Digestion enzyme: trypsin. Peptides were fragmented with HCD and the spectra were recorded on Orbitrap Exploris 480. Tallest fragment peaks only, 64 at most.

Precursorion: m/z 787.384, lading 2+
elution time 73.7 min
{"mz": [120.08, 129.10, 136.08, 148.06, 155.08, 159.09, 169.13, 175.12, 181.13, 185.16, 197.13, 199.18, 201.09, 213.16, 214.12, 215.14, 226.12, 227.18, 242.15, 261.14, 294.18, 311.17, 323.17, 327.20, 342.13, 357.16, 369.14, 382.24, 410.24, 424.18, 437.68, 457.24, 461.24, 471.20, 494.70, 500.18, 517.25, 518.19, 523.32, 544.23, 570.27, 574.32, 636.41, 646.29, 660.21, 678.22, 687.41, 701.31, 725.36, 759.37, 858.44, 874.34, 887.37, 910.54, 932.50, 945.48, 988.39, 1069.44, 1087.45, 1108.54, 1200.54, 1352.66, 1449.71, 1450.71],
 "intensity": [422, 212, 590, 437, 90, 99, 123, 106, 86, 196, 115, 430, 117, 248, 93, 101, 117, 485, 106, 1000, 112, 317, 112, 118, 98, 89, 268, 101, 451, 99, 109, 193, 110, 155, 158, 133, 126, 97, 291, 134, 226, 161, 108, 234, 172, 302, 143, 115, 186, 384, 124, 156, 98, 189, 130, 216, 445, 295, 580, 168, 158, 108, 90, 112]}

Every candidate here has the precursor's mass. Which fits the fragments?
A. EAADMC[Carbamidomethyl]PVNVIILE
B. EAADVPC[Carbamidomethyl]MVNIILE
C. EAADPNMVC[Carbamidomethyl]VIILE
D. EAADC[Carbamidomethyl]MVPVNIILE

(A)
Matches among the b and y ions: 9 for A, 6 for B, 6 for C and 7 for D.

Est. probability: 99%
Fragment matches:
  148.06 y1
  261.14 y2
  201.09 b2
  518.19 b5
  678.22 b6
  874.34 b8
  988.39 b9
  1087.45 b10
  1200.54 b11
  369.14 b4-H2O
  500.18 b5-H2O
  660.21 b6-H2O
  1069.44 b10-H2O
  311.17 internal-PVN
  327.20 internal-NVI
  357.16 internal-C[Carbamidomethyl]PV
  410.24 internal-PVNV
  471.20 internal-C[Carbamidomethyl]PVN
  523.32 internal-PVNVI
  636.41 internal-PVNVII